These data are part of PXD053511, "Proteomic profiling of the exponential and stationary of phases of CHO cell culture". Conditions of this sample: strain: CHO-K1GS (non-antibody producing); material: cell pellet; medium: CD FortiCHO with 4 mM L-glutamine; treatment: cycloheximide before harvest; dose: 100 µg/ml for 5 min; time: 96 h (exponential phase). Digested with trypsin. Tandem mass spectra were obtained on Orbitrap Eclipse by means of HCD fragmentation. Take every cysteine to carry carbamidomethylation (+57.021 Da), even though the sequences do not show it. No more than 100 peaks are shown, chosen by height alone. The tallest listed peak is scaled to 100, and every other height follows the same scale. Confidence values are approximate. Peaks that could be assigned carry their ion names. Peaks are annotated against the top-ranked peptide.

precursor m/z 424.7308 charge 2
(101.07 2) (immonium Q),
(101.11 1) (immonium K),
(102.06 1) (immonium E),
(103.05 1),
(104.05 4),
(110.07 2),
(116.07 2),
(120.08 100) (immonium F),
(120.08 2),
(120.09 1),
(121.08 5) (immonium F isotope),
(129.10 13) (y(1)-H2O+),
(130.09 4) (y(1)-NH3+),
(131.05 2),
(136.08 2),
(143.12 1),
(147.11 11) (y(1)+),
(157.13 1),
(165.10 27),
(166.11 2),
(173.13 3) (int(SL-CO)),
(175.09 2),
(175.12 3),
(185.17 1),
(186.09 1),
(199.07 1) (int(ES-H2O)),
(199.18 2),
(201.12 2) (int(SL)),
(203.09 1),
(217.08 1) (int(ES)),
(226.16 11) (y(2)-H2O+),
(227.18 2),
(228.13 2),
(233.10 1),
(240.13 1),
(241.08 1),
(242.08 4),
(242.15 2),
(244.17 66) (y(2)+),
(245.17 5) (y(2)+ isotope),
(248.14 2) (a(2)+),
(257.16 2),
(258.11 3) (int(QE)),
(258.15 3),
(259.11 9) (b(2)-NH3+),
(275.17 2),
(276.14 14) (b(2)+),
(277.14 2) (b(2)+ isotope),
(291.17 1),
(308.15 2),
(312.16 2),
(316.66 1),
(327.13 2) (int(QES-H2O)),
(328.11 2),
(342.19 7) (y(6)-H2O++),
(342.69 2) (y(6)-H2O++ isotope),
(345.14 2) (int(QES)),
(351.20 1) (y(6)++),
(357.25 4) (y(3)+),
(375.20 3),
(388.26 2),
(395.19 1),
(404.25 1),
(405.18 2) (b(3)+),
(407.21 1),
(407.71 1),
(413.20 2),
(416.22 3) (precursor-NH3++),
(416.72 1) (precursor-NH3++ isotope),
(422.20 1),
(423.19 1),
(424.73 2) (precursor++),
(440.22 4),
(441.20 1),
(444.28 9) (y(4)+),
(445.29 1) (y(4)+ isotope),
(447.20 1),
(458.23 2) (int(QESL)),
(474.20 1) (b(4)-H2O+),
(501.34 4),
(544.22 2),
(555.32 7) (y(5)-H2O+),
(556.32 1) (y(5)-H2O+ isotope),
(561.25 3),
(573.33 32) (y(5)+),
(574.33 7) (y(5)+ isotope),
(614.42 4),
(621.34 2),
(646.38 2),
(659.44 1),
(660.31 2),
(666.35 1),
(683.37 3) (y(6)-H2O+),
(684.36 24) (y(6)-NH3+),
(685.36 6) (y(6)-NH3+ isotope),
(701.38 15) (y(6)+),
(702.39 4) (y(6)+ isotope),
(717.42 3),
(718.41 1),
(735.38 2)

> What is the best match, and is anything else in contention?
FQESLPK (confidence 99%)

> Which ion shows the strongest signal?
The ion immonium F accounts for m/z 120.08: the immonium ion of phenylalanine.